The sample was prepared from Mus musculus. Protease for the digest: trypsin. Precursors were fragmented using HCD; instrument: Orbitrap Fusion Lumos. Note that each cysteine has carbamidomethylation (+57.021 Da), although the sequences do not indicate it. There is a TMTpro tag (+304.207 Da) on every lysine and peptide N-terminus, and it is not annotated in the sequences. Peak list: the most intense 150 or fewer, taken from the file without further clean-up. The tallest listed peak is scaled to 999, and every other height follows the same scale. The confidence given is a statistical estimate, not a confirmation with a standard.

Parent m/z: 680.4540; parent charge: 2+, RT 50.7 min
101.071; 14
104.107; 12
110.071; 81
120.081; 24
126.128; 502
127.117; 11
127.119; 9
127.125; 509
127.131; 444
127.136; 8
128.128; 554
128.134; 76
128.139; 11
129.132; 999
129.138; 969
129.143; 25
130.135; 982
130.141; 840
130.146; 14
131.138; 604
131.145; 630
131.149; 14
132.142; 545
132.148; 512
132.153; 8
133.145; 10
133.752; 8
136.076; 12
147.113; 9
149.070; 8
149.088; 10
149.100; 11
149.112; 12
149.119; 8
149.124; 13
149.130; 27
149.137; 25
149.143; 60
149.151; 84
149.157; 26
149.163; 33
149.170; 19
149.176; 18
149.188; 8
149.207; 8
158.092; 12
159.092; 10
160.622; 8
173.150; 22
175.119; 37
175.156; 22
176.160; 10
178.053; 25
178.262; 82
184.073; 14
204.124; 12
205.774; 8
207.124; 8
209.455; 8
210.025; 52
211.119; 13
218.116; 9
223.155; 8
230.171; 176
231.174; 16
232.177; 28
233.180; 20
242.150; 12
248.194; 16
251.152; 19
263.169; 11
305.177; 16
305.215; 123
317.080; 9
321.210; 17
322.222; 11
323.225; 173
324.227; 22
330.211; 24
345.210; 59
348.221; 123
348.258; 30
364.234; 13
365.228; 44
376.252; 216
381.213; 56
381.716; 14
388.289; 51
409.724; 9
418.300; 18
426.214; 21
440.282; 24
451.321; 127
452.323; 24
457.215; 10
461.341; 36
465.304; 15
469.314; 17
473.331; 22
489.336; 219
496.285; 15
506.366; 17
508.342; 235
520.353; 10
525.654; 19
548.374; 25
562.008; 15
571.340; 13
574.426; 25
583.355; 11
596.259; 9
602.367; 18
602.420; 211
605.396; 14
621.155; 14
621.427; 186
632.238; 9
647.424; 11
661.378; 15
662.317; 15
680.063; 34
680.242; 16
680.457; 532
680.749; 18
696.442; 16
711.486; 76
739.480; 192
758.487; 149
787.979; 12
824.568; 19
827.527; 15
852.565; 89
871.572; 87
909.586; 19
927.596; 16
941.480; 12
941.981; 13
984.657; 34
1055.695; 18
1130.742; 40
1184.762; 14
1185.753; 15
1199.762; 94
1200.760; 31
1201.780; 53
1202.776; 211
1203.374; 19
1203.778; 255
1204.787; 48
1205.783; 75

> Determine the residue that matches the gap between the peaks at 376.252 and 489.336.
The observed gap, 113.084, agrees with the residue mass of leucine or isoleucine (L/I), 113.084.

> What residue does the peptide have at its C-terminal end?
The residue is lysine (K).

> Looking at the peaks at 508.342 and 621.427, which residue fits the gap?
For a gap of 113.085, the match is leucine or isoleucine (L/I), with residue mass 113.084.

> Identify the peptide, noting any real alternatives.
AILHLGK - confident

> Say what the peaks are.
y(1) 451.321, y(2) 508.342, y(3) 621.427, y(4) 758.487, y(5) 871.572, y(6) 984.657, b(1) 376.252, b(2) 489.336, b(3) 602.420, b(4) 739.480, b(5) 852.565, b(6) 909.586, a(1) 348.258, a(2) 461.341, a(3) 574.426, a(4) 711.486, a(5) 824.568, precursor++ 680.457, ILH internal 364.234, imm. H 110.071, cleaved tag 305.215, reporter 126.128, reporter 127.119, reporter 127.125, reporter 127.131, reporter 127.136, reporter 128.128, reporter 128.134, reporter 128.139, reporter 129.132, reporter 129.138, reporter 129.143, reporter 130.135, reporter 130.141, reporter 130.146, reporter 131.138, reporter 131.145, reporter 131.149, reporter 132.142, reporter 132.148, reporter 132.153, reporter 133.145, y(1) isotope 452.323

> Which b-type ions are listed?
b1, b2, b3, b4, b5 and b6.

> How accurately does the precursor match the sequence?
Taking 680.4520 as the calculated m/z, the error equals +2.9 ppm.

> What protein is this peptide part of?
Protein HTATIP2 (Htatip2, Q9Z2G9), residues 229 to 235.